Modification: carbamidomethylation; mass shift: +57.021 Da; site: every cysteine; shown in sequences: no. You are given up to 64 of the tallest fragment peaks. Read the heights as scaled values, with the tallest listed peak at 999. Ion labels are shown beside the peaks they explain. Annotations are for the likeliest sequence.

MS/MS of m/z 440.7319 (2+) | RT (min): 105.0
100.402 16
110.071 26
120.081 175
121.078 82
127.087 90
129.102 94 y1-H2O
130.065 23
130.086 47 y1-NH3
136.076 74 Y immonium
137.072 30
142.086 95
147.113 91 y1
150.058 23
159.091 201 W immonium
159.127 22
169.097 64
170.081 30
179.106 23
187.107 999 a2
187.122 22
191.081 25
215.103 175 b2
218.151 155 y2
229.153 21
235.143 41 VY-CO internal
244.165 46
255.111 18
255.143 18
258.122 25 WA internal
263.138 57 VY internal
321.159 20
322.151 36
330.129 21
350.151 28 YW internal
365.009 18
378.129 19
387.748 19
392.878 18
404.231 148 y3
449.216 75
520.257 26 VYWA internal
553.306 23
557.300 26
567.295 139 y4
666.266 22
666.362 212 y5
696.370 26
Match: DVVYWAK
Confidence in the match: confident
Modified residues: none; Molecular formula: C43H61N9O11; Monoisotopic mass: 879.4491 Da; Intensity explained: 68%; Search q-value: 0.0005; Organism: Physcomitrium patens; Neutral mass: 879.449 Da

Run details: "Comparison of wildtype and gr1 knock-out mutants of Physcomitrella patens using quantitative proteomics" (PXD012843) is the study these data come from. Sample: Physcomitrium patens. Sample details: material: protonema; treatment: high light; time: 1 h; mixed genotypes: wild type background (plastid roGFP2 sensor line) and gr1 knockout. Proteolysis: trypsin. MS instrument: Q Exactive | fragmentation: HCD.